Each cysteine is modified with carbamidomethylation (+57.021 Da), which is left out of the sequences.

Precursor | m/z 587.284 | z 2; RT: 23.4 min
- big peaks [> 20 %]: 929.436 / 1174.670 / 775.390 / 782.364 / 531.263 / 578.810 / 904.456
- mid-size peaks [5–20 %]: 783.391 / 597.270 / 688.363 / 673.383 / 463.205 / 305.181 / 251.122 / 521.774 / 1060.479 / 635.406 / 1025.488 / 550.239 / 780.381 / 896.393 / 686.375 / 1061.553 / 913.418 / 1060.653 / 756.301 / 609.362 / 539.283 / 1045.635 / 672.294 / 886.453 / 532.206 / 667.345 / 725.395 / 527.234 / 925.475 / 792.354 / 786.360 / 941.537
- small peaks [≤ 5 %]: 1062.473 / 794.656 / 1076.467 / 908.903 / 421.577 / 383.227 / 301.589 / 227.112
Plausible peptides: {"LMFDQAYASK": "99%"}
Theoretical neutral mass: 1172.5536 Da | Explained intensity: 27% | Bonds covered: 6 of 9 | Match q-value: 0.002 | Neutral mass: 1172.553 Da
Identified fragments: 305.181 y3 | 539.283 y5 | 667.345 y6 | 782.364 y7 | 929.436 y8 | 1060.479 y9

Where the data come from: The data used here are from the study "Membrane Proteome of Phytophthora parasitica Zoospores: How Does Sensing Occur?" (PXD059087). The material is from Phytophthora nicotianae. Sample details: material: zoospore cell body membrane fraction; time: zoospore stage; medium: V8 liquid medium, then 2% water agar for 7 days, zoospores released in water; extract: membrane-enriched (Mem-PER), SDS-PAGE gel band in-gel tryptic digest. Enzyme used for proteolysis: trypsin. Acquisition instrument: timsTOF Pro.